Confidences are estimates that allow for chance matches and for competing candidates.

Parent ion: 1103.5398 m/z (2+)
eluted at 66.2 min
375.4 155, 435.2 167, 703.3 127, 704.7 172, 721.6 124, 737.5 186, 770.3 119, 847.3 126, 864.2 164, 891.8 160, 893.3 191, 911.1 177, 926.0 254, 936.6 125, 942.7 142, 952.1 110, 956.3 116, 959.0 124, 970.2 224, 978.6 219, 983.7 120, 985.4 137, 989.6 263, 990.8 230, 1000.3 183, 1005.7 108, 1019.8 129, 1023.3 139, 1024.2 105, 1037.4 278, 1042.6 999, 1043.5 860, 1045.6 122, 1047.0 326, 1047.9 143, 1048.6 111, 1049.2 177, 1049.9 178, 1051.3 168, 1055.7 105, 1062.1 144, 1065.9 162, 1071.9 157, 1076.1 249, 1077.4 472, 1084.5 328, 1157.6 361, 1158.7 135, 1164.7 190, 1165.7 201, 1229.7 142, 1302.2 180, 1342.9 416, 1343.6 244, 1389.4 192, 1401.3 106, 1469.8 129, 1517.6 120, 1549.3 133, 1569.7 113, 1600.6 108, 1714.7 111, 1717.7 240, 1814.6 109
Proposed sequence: AYAMAEQVNADPGALLTDEAR, good, 90%
Monoisotopic mass: 2205.0372 Da | Precursor error: +12.6 ppm | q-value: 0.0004 | Measured neutral mass: 2205.065 Da | Order not fixed by the main ion series: A1-Q7, P12-L15, L16-D18, E19-R21
Identified fragments: 1042.6 y(10) | 1342.9 y(13) | 1157.6 y(11) | 978.6 b(9) | 1164.7 b(11) | 737.5 a(7) | 704.7 y(6) | 375.4 y(3) | 1158.7 y(11) isotope | 847.3 b(8)-NH3 | 721.6 y(14)^2+

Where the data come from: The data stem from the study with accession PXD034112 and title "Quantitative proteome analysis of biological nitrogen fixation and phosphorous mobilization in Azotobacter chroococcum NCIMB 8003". The sample: organism: Azotobacter chroococcum; strain: NCIMB 8003; material: cells. The digest was prepared with trypsin. Acquisition details: instrument Orbitrap Fusion, fragmentation CID. Fragment tolerance: 0.5 m/z.